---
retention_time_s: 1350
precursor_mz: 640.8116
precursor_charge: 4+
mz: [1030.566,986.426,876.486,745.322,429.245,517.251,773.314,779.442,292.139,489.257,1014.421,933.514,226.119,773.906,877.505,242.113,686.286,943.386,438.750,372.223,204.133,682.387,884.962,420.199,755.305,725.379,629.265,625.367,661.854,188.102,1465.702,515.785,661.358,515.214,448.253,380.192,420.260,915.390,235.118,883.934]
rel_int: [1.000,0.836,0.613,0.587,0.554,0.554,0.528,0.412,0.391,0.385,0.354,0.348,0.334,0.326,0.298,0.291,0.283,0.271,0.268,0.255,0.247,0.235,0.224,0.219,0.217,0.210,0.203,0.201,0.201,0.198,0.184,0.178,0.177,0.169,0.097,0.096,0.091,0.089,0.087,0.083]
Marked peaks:
204.13: y2
372.22: y4
429.25: y5
625.37: y7
682.39: y8
779.44: y9
876.49: y10
438.75: y10^2+
933.51: y11
1030.57: y12
515.79: y12^2+
661.36: y15^2+
725.38: y17^2+
773.91: y18^2+
515.21: b5
629.27: b6
686.29: b7
773.31: b8
943.39: b10
1014.42: b11
755.31: b8-18
745.32: a8
915.39: a10
986.43: a11
226.12: internal GAP
235.12: internal HP
242.11: internal P(ox)GA
292.14: internal PGH
380.19: internal PGAPG
448.25: internal PPGPV
517.25: internal PGAPGH
661.85: y15^2+ isotope
Peptide call: GDRGENGSP(ox)GAPGAPGHPGPPGPVGPAGK (75%) / anything else (25%)
Precursor neutral mass: 2559.217 Da

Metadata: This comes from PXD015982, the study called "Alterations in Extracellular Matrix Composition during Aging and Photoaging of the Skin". The biological source of the sample is Homo sapiens. Sample conditions: material: skin, hip; extract: insoluble ECM fraction (CNBr digest). Protein digestion was performed with trypsin. These spectra were measured on LTQ Orbitrap Velos.